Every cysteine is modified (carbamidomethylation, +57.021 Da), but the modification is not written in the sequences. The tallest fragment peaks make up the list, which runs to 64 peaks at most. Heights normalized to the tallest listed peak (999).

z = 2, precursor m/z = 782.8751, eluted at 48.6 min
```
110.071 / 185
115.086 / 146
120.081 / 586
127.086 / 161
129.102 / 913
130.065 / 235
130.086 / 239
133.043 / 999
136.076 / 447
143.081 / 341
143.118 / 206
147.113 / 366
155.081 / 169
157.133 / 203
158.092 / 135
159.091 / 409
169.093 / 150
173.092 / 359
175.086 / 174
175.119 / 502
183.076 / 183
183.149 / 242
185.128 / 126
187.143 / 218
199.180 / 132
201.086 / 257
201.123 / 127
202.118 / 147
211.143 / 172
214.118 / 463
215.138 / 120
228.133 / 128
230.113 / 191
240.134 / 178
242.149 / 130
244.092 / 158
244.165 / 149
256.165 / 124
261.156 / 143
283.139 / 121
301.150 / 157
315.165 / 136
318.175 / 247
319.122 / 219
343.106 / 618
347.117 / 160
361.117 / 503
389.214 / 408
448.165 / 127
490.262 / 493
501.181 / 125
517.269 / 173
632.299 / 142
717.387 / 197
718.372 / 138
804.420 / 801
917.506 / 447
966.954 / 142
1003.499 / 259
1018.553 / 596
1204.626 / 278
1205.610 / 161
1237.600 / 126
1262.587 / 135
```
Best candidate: EACWTISNITAGNK [99%]
Mods: only the fixed ones | Chemical formula: C66H105N19O23S | Calculated monoisotopic mass: 1563.7351 Da | Matched intensity: 53% | Bond coverage: 11 of 13 | Protein: Importin subunit alpha (PHATRDRAFT_29174, B7G5I4) | Neutral mass: 1563.736 Da | Order taken from the database: E1-A2, N8-I9
Explained peaks: 129.102 is y1-18, 130.086 is y1-17, 133.043 is immonium C(cam), 147.113 is y1, 159.091 is immonium W, 173.092 is a2, 183.076 is b2-18, 201.086 is b2, 230.113 is int(TAG), 261.156 is y2, 301.150 is y3-17, 315.165 is int(ISN), 318.175 is y3, 343.106 is b3-18, 361.117 is b3, 389.214 is y4, 448.165 is int(CWT), 490.262 is y5, 717.387 is y7, 804.420 is y8, 917.506 is y9, 1018.553 is y10, 1204.626 is y11

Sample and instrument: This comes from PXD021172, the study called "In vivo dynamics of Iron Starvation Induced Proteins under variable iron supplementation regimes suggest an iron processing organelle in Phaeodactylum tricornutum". The sample was sourced from Phaeodactylum tricornutum. Sample conditions: material: cells. The enzyme used for digestion was trypsin. The instrument was Q Exactive Plus.